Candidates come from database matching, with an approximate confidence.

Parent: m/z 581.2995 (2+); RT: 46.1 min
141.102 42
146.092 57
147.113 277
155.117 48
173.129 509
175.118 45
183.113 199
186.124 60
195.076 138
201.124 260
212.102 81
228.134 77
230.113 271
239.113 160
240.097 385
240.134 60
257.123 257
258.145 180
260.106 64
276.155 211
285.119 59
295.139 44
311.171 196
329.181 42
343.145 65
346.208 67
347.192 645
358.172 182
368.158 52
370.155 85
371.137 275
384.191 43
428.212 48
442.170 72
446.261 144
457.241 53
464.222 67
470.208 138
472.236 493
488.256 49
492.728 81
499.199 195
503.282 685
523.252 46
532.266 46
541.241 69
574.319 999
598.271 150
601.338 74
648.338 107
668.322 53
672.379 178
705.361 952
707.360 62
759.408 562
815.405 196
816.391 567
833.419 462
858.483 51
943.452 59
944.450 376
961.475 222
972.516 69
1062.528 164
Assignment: VTQQMAGVAEK - 99%
Monoisotopic mass: 1160.5860 Da
Precursor error: -1.3 ppm
Share of listed intensity explained: 70%
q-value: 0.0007
Protein: Transcription termination/antitermination protein NusG (nusG, A0A162GHP5)
Protein's organism: Bdellovibrio bacteriovorus
Precursor neutral mass: 1160.584 Da
Interpreted peaks: 147.11 (y1); 276.16 (y2); 347.19 (y3); 446.26 (y4); 503.28 (y5); 574.32 (y6); 705.36 (y7); 833.42 (y8); 961.48 (y9); 1062.53 (y10); 201.12 (b2); 329.18 (b3); 457.24 (b4); 815.41 (b8); 258.15 (y2-18); 816.39 (y8-17); 944.45 (y9-17); 472.24 (y9-18(2+)); 523.25 (y10-17(2+)); 183.11 (b2-18); 311.17 (b3-18); 173.13 (a2); 212.10 (TQ-18 internal); 228.13 (AGV internal); 230.11 (TQ internal); 257.12 (QQ internal); 260.11 (QM internal); 358.17 (TQQ internal)

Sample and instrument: Recorded for this sample: organism: Bdellovibrio bacteriovorus; material: cells; extract: whole cell extract; method: Q Exactive, HCD, 120 min gradient. Enzyme used for proteolysis: trypsin. Fragmented by HCD.